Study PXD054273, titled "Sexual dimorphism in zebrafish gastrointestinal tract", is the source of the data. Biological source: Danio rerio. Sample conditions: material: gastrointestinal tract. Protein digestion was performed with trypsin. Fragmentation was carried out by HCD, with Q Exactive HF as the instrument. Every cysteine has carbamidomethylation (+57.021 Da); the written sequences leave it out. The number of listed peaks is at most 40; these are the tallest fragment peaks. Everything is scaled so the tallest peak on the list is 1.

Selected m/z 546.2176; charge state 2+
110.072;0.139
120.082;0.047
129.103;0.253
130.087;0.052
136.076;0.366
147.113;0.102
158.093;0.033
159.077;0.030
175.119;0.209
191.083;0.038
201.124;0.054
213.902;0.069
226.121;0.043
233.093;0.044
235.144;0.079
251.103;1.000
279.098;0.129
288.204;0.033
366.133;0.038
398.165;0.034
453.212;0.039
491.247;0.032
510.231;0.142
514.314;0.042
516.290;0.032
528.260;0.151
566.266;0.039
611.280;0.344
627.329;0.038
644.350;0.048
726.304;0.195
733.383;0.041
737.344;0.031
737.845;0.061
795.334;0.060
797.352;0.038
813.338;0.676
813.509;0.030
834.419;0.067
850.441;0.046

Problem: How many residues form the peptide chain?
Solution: Length: 9 residues.

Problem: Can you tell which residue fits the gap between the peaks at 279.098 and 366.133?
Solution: Gap 87.035: serine (S), residue mass 87.032.

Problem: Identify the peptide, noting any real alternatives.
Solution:
#1 DYSDTGYDR (high, 99%)

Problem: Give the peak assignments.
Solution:
y1: 175.119
y3: 453.212
y4: 510.231
y5: 611.280
y6: 726.304
y7: 813.338
b2: 279.098
b3: 366.133
y1-NH3: 158.093
y7-H2O: 795.334
y7-H2O^2+: 398.165
a2: 251.103
int TG: 159.077
Y immonium: 136.076

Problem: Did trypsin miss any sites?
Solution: There are none.

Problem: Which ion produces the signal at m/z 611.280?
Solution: m/z 611.280 is assigned as y5, that is, the last 5 residues (TGYDR), charge 1+.